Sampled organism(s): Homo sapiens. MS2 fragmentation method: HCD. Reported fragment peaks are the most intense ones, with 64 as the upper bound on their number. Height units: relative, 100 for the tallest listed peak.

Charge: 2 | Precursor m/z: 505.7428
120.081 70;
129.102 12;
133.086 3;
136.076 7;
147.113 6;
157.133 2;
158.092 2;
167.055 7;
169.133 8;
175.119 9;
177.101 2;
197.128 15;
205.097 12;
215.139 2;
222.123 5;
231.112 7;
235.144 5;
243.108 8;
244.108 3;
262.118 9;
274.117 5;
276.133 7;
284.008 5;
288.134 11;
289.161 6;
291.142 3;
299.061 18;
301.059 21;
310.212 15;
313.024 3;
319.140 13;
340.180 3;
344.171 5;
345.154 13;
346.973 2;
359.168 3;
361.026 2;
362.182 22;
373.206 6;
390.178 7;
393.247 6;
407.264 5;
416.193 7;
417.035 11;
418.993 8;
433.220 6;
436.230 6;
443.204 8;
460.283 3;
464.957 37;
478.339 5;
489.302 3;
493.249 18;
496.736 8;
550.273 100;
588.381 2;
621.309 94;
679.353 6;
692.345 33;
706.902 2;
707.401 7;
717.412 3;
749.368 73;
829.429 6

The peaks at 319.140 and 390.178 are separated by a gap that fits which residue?
Between the peaks lies a gap of 71.038, matching alanine (A), for which the residue mass is 71.037.

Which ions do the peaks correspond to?
175.119,y1
289.161,y3
436.230,y4
493.249,y5
550.273,y6
621.309,y7
692.345,y8
749.368,y9
262.118,b3
319.140,b4
390.178,b5
158.092,y1-17
244.108,b3-18
443.204,b6-18
291.142,a4
362.182,a5
496.736,precursor-18^2
177.101,GF-28 internal
205.097,GF internal
276.133,FGA internal
120.081,imm F

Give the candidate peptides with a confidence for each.
GGFGAAGGFGGR
ID confidence: 0.99

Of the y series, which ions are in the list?
y1, y3, y4, y5, y6, y7, y8 and y9.

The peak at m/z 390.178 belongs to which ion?
m/z 390.178 is due to b5, that is, the first 5 residues (GGFGA), charge 1+.